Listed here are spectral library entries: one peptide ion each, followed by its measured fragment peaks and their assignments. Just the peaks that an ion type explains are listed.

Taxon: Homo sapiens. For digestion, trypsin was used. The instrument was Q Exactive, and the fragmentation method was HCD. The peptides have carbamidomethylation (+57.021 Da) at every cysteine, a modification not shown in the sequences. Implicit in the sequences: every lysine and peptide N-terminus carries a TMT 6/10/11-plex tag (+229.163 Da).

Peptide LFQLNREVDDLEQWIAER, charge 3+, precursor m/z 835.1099
120.081	32	imm. F
159.092	29	imm. W
175.119	54	y1
230.170	100	whole tag
315.259	18	a1
343.254	30	b1
375.198	12	y3
488.283	12	y4
490.324	14	b2
501.308	16	b6^2
565.830	13	b7^2
618.382	41	b3
672.878	55	b9^2
674.360	15	y5
730.391	70	b10^2
731.464	18	b4
786.932	18	b11^2
802.418	23	y6
851.454	38	b12^2
915.485	43	b13^2
931.464	14	y7
1008.515	10	b14^2
1044.546	63	y8
1081.037	16	y17^2
1113.624	12	b7-NH3
1159.576	50	y9
1274.601	18	y10
1373.671	14	y11
1502.712	11	y12
Probability: 99%

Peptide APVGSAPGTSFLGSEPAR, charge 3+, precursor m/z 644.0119
120.081	29	imm. F
175.119	20	y1
230.170	100	whole tag
256.128	3	internal SAP
301.208	15	b1
326.182	10	y3-NH3
343.209	16	y3
472.255	4	y4
497.329	4	b3
554.349	8	b4
559.283	4	y5
613.387	4	a5
616.304	30	y6
623.371	12	b5-H2O
641.382	24	b5
684.424	13	a6
694.407	3	b6-H2O
712.420	28	b6
729.390	17	y7
876.457	4	y8
963.487	10	y9
1064.533	3	y10
1121.561	9	y11
1218.616	4	y12
Probability: 99%

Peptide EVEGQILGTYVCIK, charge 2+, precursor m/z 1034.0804
136.076	8	imm. Y
186.087	4	internal GQ
230.170	94	whole tag
260.106	2	internal VC
265.117	2	internal TY
297.119	2	internal EGQ-H2O
304.129	4	internal GTY-H2O
315.129	3	internal EGQ
322.140	2	internal GTY
331.217	28	a1
359.212	77	b1
376.275	63	y1
430.286	21	a2
458.280	35	b2
489.360	22	y2
559.329	14	a3
587.323	47	b3
644.344	20	b4
649.390	55	y3
744.408	31	a5
748.458	21	y4
772.403	100	b5
857.494	11	a6
885.487	47	b6
911.523	15	y5
970.572	4	a7
998.569	23	b7
1012.568	10	y6
1025.072	5	p-H2O^2
1055.591	12	b8
1069.588	31	y7
1128.643	3	a9
1138.629	7	b9-H2O
1156.644	11	b9
1182.677	20	y8
1291.713	2	a10
1295.760	8	y9
1301.692	6	b10-H2O
1319.707	7	b10
1418.767	6	b11
1480.834	9	y11
1578.793	3	b12
1609.883	5	y12
1708.937	4	y13
Probability: 99%

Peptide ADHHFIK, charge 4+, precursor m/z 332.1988
120.081	49	imm. F
230.170	40	whole tag
257.140	4	internal HF-CO
273.213	5	a1
275.125	4	internal HH
277.150	2	b3^2
285.134	2	internal HF
301.207	7	b1
336.674	3	b4-H2O^2
345.679	16	b4^2
359.248	3	y1-NH3
376.276	100	y1
416.234	68	b2
489.360	9	y2
525.298	22	a3
535.283	8	b3-H2O
553.293	95	b3
690.352	4	b4
Probability: 99%